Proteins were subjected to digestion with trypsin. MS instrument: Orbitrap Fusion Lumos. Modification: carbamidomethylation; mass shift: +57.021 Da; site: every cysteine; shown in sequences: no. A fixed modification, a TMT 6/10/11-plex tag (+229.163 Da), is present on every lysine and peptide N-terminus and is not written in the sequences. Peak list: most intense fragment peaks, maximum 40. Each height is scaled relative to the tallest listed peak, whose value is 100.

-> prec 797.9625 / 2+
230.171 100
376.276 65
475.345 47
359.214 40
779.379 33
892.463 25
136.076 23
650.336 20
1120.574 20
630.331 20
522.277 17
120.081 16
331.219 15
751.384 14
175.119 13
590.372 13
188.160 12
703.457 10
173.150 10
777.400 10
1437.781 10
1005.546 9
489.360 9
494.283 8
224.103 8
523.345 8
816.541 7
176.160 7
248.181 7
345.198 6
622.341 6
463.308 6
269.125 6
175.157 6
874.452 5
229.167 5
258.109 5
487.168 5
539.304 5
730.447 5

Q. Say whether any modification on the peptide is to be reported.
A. Yes, this peptide has deamidation on N7.

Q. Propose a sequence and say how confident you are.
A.
1. EYQELLN(deam)VK - 99%

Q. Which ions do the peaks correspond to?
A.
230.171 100 [cleaved tag]
376.276 65 [y1]
475.345 47 [y2]
359.214 40 [b1]
779.379 33 [b4]
892.463 25 [b5]
136.076 23 [immonium Y]
650.336 20 [b3]
1120.574 20 [b7]
630.331 20 [none]
522.277 17 [b2]
120.081 16 [none]
331.219 15 [a1]
751.384 14 [a4]
175.119 13 [none]
590.372 13 [y3]
188.160 12 [none]
703.457 10 [y4]
173.150 10 [none]
777.400 10 [none]
1437.781 10 [none]
1005.546 9 [b6]
489.360 9 [none]
494.283 8 [a2]
224.103 8 [none]
523.345 8 [none]
816.541 7 [y5]
176.160 7 [none]
248.181 7 [none]
345.198 6 [none]
622.341 6 [a3]
463.308 6 [none]
269.125 6 [none]
175.157 6 [none]
874.452 5 [b5-H2O]
229.167 5 [none]
258.109 5 [int. QE]
487.168 5 [none]
539.304 5 [none]
730.447 5 [none]

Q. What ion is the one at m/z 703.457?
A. m/z: 703.457 | Ion: y4 | Description: the last 4 residues (LNVK), charge 1+

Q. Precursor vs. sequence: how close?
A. Calculation gives m/z 797.9583, hence an error of +5.3 ppm.

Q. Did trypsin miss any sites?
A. Count: 0.